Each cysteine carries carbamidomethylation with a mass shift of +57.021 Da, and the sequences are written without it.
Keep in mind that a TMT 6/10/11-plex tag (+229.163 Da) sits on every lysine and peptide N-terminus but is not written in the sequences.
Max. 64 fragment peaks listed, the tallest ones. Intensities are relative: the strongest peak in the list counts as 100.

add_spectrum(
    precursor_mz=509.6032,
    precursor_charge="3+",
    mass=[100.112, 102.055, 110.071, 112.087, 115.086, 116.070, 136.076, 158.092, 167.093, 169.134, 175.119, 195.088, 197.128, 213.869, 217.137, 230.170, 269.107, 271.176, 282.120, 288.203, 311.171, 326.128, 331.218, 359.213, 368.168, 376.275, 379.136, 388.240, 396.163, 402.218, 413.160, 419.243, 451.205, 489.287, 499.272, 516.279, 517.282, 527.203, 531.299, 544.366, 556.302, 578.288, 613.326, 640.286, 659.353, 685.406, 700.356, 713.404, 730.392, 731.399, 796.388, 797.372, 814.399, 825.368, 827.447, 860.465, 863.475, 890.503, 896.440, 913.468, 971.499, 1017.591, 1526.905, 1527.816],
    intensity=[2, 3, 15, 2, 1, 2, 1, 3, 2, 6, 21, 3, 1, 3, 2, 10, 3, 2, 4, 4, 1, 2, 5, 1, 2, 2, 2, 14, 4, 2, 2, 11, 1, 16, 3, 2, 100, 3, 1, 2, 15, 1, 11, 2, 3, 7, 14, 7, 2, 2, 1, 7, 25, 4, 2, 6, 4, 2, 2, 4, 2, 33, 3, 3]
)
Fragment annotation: immonium E at 102.055 | immonium H at 110.071 | immonium R-NH3 at 112.087 | y1-NH3 at 158.092 | internal-GH-CO at 167.093 | internal-PV-CO at 169.134 | y1 at 175.119 | internal-GH at 195.088 | internal-PV at 197.128 | intact tag at 230.170 | internal-HM at 269.107 | y2-NH3 at 271.176 | internal-SGH at 282.120 | y2 at 288.203 | internal-PVN at 311.171 | internal-GHM at 326.128 | b1 at 331.218 | b2 at 388.240 | internal-NSGH at 396.163 | y3-NH3 at 402.218 | internal-SGHM at 413.160 | y3 at 419.243 | a3 at 489.287 | b3-H2O at 499.272 | b3 at 517.282 | y4 at 556.302 | y5 at 613.326 | a5 at 685.406 | y6 at 700.356 | b5 at 713.404 | y7-H2O at 796.388 | y7-NH3 at 797.372 | y7 at 814.399 | b6 at 827.447 | y8-NH3 at 896.440 | y8 at 913.468 | b8 at 971.499
Peptide matches:
  TGEPVNSGHMIR, 99%
Error: +0.2 ppm | Explained intensity: 78% | Cleavages seen: 11 of 11 | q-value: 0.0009 | Protein's organism: Homo sapiens | Neutral mass: 1525.788 Da

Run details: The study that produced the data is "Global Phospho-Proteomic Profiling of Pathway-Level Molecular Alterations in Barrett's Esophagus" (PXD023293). Sample organism: Homo sapiens. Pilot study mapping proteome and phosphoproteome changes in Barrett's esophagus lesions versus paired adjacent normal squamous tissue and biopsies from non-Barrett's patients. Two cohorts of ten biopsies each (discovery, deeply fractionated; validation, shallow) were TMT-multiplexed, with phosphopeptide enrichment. Conditions of this sample: material: esophageal biopsy; multiplexed: Barrett's esophagus, paired adjacent normal and non-Barrett's control biopsies. Proteins were digested with trypsin. The instrument in this experiment was Q Exactive HF-X. Peaks come from MaxQuant's processed lists, in which most multiply charged fragments are given as 1+.